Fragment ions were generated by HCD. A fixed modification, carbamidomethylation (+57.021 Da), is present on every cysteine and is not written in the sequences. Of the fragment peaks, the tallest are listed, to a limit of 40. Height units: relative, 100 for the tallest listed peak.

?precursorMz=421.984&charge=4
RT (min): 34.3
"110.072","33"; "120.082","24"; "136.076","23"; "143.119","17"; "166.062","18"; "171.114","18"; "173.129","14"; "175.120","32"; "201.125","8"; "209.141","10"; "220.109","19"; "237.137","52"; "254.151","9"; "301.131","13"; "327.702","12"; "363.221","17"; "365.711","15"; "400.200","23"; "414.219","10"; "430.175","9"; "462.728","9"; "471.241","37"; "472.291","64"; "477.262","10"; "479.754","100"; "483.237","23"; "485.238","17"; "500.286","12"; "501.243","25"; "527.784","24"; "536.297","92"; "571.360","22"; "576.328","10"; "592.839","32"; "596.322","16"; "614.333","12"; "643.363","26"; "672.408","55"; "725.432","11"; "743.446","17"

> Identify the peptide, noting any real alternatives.
VHYTILNNHVYRR
Confidence in the match: very high, 99%

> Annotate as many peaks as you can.
110.072 immonium H, 136.076 immonium Y, 175.120 y1+, 209.141 a2+, 237.137 b2+, 301.131 int HY, 365.711 y5++, 400.200 b3+, 414.219 y6-NH3++, 471.241 y7-NH3++, 477.262 y3-NH3+, 479.754 y7++, 483.237 b4-H2O+, 527.784 y8-NH3++, 536.297 y8++, 576.328 y4-NH3+, 592.839 y9++, 596.322 b10++, 614.333 b5+, 643.363 y10++

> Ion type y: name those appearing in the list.
y1, y5, y7, y8, y9 and y10.

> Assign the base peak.
At m/z 479.754: y7++, corresponding to the last 7 residues (NNHVYRR), charge 2+.